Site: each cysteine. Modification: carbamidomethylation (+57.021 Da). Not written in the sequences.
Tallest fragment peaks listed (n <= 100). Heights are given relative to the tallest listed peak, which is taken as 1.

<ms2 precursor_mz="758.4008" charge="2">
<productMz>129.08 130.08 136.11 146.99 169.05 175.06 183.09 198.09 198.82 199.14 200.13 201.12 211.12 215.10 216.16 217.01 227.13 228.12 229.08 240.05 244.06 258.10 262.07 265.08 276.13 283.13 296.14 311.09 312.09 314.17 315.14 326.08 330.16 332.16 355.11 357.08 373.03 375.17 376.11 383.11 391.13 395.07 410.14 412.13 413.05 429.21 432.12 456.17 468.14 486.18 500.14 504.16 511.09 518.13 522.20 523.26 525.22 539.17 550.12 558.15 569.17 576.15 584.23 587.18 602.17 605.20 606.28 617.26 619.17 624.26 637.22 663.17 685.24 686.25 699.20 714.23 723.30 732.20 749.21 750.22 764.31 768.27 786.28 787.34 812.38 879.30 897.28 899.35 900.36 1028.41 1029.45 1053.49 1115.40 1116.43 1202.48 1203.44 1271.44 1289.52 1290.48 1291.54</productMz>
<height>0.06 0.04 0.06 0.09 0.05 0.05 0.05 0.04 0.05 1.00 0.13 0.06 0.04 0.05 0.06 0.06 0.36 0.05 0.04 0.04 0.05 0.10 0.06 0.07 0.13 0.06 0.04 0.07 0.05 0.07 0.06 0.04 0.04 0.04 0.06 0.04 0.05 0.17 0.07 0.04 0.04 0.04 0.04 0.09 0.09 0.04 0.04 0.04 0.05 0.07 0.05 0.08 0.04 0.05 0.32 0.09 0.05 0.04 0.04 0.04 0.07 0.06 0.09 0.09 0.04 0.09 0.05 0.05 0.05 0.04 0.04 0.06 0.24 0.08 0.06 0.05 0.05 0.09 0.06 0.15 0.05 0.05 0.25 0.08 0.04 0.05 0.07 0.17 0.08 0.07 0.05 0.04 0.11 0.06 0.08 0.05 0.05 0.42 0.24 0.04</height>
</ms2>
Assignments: y1 = 146.99; y2 = 276.13; y3 = 375.17; y4 = 522.20; y5 = 685.24; y6 = 786.28; y7 = 899.35; y8 = 1028.41; y9 = 1115.40; y10 = 1202.48; y11 = 1289.52; b2 = 227.13; b3 = 314.17; b6 = 617.26; y1-18 = 129.08; y2-18 = 258.10; y3-18 = 357.08; y4-18 = 504.16; y6-18 = 768.27; y11-18 = 1271.44; b3-18 = 296.14; b4-18 = 383.11; a2 = 199.14; prec-17^2 = 750.22; imm(Y) = 136.11; y4+i = 523.26; y5+i = 686.25; y6+i = 787.34; y7+i = 900.36; y8+i = 1029.45; y9+i = 1116.43; y10+i = 1203.44; y11+i = 1290.48
Peptide: IISSSELTYFVEK
Chance of being right: 99%
Mods: none | Formula: C70H110N14O23 | Calculated mass: 1514.7868 Da | Mass error: +0.1 ppm | Share of listed intensity explained: 58% | Bonds covered: 11 of 12 | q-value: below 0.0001 | Organism: Trichodesmium erythraeum | Order not shown by the fragments: none

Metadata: Origin (species): Trichodesmium erythraeum IMS101. The digesting enzyme was trypsin. Spectra from Orbitrap Fusion. Expect fragment mass errors of up to 0.5 m/z.